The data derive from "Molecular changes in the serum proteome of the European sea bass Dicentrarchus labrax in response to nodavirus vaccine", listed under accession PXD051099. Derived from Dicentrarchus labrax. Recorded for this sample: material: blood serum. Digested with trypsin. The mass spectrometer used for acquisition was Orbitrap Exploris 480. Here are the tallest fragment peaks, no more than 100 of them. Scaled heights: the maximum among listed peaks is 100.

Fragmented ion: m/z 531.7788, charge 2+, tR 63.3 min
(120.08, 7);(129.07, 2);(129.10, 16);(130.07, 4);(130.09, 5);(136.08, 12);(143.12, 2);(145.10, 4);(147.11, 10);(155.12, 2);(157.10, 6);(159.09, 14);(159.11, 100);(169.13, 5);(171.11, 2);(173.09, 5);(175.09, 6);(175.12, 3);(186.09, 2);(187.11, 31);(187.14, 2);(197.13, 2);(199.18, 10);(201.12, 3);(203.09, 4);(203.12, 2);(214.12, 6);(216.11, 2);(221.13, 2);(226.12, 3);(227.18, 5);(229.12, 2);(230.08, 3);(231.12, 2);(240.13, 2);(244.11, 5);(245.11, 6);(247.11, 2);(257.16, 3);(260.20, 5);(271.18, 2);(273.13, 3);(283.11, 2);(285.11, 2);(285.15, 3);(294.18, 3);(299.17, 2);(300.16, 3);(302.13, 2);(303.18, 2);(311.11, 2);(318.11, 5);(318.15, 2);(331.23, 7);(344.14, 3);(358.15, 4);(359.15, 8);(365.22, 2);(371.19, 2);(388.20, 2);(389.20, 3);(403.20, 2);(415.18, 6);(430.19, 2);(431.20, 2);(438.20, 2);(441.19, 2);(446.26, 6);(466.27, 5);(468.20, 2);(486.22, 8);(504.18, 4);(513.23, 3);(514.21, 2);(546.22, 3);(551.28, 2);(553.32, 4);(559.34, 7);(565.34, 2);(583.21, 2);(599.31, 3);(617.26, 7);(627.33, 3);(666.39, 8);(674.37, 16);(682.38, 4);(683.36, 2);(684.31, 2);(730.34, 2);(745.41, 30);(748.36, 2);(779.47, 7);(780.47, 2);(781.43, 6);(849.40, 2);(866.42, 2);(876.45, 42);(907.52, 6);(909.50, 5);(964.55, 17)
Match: SVMADIDALK
Conf.: very strong
PTMs: none | Chemical formula: C45H79N11O16S | Precursor error: +0.3 ppm | Share of listed intensity explained: 52% | Protein's organism: Dicentrarchus labrax | Peptide ends: one end was not made by the enzyme
Peaks accounted for: y1-H2O = 129.10; y1-NH3 = 130.09; y1 = 147.11; a2 = 159.11; int MA-CO = 175.09; b2 = 187.11; int DI-CO = 201.12; int MA = 203.09; int VM-CO = 203.12; int DI = 229.12; int VM = 231.12; y2 = 260.20; int ADI = 300.16; int MAD = 318.11; b3 = 318.15; y3 = 331.23; int DID = 344.14; int ADID = 415.18; int MADI = 431.20; y4 = 446.26; y5 = 559.34; y6 = 674.37; y7 = 745.41; y8 = 876.45